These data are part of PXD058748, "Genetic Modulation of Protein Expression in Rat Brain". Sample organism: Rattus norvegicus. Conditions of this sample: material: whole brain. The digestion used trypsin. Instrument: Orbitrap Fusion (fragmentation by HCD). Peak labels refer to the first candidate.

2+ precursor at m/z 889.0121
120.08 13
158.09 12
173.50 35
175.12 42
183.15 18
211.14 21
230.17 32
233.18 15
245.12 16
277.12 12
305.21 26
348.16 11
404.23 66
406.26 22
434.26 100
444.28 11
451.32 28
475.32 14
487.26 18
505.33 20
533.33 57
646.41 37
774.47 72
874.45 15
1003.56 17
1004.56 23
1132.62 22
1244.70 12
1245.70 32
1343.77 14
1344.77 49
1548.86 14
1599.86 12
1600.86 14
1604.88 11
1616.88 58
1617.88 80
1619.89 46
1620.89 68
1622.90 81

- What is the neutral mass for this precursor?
  1776.010 Da. Working: subtract the proton mass 1.00728 from the m/z, then multiply by 2.

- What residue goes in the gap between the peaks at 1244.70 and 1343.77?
  The gap comes to 99.07. The residue that fits is valine (V), residue mass 99.07.

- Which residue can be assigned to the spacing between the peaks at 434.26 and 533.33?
  Spacing 99.07 -> valine (V), residue mass 99.07.

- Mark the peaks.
  175.12,y1 +R
404.23,y4 +AAS
1003.56,y9
1244.70,y11 +LQ
1343.77,y12 +V
434.26,b1 +(tmtpro)-E
533.33,b2 +V
646.41,b3 +L
774.47,b4 +Q
158.09,y1-NH3
245.12,y2-NH3
406.26,a1
505.33,a2
348.16,int(FEA)
487.26,int(PLFE)
120.08,F immonium
305.21,cleaved tag

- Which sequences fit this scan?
  (tmtpro)-EVLQLPLFEAASR (confidence 99%)

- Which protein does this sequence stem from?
  Voltage-gated inwardly rectifying potassium channel KCNH3 (Kcnh3, O89047), residues 579 to 591.